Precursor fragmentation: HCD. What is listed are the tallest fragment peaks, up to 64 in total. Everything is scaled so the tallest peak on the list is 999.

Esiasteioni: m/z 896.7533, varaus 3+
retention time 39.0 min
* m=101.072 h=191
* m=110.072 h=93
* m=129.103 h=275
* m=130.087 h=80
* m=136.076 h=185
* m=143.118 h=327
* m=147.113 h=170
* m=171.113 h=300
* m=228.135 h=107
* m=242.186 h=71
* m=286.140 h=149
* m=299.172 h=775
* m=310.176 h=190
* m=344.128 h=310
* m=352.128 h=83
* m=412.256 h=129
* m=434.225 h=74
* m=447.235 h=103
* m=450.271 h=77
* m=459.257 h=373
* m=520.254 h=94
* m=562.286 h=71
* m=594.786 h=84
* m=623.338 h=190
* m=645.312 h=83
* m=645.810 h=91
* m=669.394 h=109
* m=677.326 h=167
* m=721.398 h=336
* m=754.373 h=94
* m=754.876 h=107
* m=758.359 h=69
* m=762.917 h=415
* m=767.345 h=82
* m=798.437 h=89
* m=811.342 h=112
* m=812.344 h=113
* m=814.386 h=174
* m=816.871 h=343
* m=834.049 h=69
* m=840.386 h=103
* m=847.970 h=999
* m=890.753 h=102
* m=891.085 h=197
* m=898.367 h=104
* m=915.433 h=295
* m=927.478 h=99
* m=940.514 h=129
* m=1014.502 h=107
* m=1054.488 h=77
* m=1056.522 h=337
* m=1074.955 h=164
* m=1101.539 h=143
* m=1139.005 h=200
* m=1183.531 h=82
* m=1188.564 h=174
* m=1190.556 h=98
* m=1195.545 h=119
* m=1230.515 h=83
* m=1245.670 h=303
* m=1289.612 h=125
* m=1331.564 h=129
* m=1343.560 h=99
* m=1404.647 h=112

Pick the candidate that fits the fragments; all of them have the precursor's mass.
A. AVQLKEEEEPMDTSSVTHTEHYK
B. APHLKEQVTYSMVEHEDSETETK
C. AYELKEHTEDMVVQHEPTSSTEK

A
b and y ions with a match: 24 for A, 1 for B and 2 for C.

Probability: 0.99
Marked peaks: {"immonium Q": 101.07, "immonium H": 110.07, "y1-18": 129.10, "y1-17": 130.09, "immonium Y": 136.08, "a2": 143.12, "y1": 147.11, "b2": 171.11, "internal-VQ": 228.14, "internal-LK": 242.19, "b3": 299.17, "y2": 310.18, "internal-PMD": 344.13, "b4": 412.26, "y3": 447.24, "b9-17^2": 520.25, "y10^2": 594.79, "y11^2": 645.31, "y11^2 13C": 645.81, "b6": 669.39, "y5": 677.33, "b7": 798.44, "y6": 814.39, "y14^2": 816.87, "precursor-18^3": 890.75, "precursor-17^3": 891.09, "y7": 915.43, "b8": 927.48, "y8": 1014.50, "b9": 1056.52, "y18^2": 1074.96, "y9": 1101.54, "y19^2": 1139.01, "y10": 1188.56, "y20^2": 1195.55, "y11": 1289.61, "y12": 1404.65}